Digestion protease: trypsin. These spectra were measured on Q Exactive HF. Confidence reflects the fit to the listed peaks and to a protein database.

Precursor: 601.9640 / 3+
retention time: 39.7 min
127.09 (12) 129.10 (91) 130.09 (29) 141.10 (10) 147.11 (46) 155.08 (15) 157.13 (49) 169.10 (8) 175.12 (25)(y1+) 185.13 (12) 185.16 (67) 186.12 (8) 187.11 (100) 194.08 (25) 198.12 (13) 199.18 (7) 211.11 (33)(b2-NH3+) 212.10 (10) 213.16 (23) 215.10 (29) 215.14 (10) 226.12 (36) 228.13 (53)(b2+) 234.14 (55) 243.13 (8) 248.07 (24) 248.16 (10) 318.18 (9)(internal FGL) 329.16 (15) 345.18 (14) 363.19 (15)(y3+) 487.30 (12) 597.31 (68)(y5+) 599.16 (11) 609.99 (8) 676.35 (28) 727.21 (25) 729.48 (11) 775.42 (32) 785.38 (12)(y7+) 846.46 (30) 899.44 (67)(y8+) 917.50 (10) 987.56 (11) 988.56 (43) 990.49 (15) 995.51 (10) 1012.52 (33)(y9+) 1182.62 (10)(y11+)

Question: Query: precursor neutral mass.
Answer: Neutral mass: 1802.870 Da; formula: (m/z − 1.00728) × 3.

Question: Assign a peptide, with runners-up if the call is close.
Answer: VQSC[Carbamidomethyl]FGLINSTPHSTR (very high, 99%)

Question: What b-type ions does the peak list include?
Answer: b2.

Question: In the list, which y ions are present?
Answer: y1, y3, y5, y7, y8, y9 and y11.

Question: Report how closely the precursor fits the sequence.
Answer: Expected m/z 601.9651; deviation -1.8 ppm.